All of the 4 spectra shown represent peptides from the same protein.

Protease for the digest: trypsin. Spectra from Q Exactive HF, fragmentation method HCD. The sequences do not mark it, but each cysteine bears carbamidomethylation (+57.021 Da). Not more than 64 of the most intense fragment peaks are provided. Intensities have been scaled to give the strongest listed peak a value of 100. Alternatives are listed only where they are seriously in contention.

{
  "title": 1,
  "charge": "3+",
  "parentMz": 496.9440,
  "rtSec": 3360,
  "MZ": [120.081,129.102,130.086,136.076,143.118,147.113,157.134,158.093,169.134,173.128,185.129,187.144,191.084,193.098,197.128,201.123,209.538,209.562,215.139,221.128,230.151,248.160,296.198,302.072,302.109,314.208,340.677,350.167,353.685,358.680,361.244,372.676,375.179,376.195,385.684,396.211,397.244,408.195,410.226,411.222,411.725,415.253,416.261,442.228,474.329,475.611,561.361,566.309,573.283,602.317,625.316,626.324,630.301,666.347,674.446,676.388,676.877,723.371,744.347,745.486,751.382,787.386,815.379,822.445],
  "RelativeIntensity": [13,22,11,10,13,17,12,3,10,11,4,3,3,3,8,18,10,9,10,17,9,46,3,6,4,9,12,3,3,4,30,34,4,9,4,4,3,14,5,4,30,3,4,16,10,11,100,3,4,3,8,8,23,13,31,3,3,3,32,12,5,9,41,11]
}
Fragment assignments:
- y1, 147.113
- y2, 248.160
- y3, 361.244
- y4, 474.329
- y5, 561.361
- y6, 674.446
- y7, 745.486
- b3, 375.179
- b5, 573.283
- b6, 630.301
- b7, 744.347
- b7 2+, 372.676
- b8, 815.379
- b8 2+, 408.195
- y1-H2O, 129.102
- y1-NH3, 130.086
- y2-H2O, 230.151
- b6-CH4SO, 566.309
- b8-CH4SO, 751.382
- a2, 191.084
- a8, 787.386
- precursor-CH4SO 3+, 475.611
- AI-CO internal, 157.134
- IS-CO internal, 173.128
- AI internal, 185.129
- IT-CO internal, 187.144
- IT-H2O internal, 197.128
- IS internal, 201.123
- IT internal, 215.139
- ISI-H2O internal, 296.198
- ISI internal, 314.208
- SIIT internal, 415.253
Best hit: M[Oxidation]ARPTGNAISIITK
Certainty: 0.99

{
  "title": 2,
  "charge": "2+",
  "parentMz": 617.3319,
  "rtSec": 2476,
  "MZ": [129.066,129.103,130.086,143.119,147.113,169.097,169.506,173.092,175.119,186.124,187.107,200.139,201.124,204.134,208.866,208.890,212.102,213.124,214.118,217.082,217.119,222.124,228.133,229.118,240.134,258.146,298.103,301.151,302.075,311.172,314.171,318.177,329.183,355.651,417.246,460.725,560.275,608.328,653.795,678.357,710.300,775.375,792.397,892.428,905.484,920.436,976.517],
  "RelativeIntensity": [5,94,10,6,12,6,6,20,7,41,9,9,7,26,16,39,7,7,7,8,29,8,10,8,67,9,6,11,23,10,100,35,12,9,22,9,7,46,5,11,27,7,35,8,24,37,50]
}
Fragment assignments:
- y1, 147.113
- y2, 204.134
- y3, 318.177
- y4, 417.246
- y6, 678.357
- y7, 792.397
- y8, 905.484
- y9, 976.517
- b2, 258.146
- b3, 329.183
- y1-H2O, 129.103
- y1-NH3, 130.086
- y2-H2O, 186.124
- y2-NH3, 187.107
- y3-NH3, 301.151
- y7-NH3, 775.375
- b2-H2O, 240.134
- b3-H2O, 311.172
- precursor-H2O 2+, 608.328
- KA internal, 200.139
- VN internal, 214.118
- LN internal, 228.133
Best hit: EKALNNFVNGK
Certainty: 0.99

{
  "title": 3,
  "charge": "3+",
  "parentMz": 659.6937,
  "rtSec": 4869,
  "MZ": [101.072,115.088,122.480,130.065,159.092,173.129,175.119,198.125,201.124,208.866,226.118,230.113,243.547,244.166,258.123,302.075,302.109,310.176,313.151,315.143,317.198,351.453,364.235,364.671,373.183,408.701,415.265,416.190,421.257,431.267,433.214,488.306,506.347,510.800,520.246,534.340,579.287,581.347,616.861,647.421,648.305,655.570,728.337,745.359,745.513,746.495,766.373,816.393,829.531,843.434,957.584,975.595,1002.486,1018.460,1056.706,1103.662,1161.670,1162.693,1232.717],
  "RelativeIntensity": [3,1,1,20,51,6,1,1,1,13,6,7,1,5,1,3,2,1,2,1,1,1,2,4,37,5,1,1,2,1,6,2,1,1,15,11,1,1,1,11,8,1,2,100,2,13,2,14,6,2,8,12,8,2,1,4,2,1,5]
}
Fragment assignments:
- y1, 175.119
- y4, 433.214
- y5, 520.246
- y6, 648.305
- y7, 745.359
- y7 2+, 373.183
- y8, 816.393
- y8 2+, 408.701
- y9, 1002.486
- b3, 364.235
- b4, 421.257
- b5, 534.340
- b6, 647.421
- b7, 746.495
- b9, 975.595
- b9 2+, 488.306
- b10, 1161.670
- b10 2+, 581.347
- b11, 1232.717
- b11 2+, 616.861
- y4-NH3, 416.190
- y7-NH3, 728.337
- y7-NH3 2+, 364.671
- b8-H2O, 829.531
- b8-H2O 2+, 415.265
- b9-H2O, 957.584
- a5, 506.347
- VT-CO internal, 173.129
- PQ-CO internal, 198.125
- VT internal, 201.124
- PQ internal, 226.118
- TQ internal, 230.113
- WA internal, 258.123
- PQS internal, 313.151
- QW internal, 315.143
- imm(Q), 101.072
- imm(W), 159.092
Best hit: LLHGIIVTQWAPQSGSNR
Certainty: 0.99

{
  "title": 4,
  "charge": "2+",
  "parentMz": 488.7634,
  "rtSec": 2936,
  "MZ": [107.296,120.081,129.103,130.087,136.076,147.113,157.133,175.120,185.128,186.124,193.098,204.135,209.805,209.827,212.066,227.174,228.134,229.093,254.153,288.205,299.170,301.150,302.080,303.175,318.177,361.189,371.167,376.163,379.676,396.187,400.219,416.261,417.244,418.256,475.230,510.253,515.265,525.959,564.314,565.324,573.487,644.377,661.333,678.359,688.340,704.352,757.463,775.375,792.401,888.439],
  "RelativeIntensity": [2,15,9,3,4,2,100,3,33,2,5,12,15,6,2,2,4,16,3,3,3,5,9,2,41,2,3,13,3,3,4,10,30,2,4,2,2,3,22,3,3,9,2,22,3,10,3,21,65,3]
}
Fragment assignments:
- y1, 147.113
- y2, 204.135
- y3, 318.177
- y4, 417.244
- y5, 564.314
- y6, 678.359
- y7, 792.401
- b2, 185.128
- b3, 299.170
- y1-H2O, 129.103
- y1-NH3, 130.087
- y2-H2O, 186.124
- y3-NH3, 301.150
- y4-NH3, 400.219
- y6-NH3, 661.333
- y7-NH3, 775.375
- b4-NH3, 396.187
- a2, 157.133
- LN internal, 228.134
- NN internal, 229.093
- NFV internal, 361.189
- NNF internal, 376.163
- NNFV internal, 475.230
- imm(F), 120.081
Best hit: ALNNFVNGK
Certainty: 0.99

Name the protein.
PTS sorbose transporter subunit IIB (BSQ49_12470, A0A3S6QSG2, Liquorilactobacillus hordei).

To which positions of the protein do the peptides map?
LLHGIIVTQWAPQSGSNR (12-29), MARPTGNAISIITK (49-62), EKALNNFVNGK (63-73), ALNNFVNGK (65-73).

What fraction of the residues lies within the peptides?
43 of 163 residues; coverage 26%.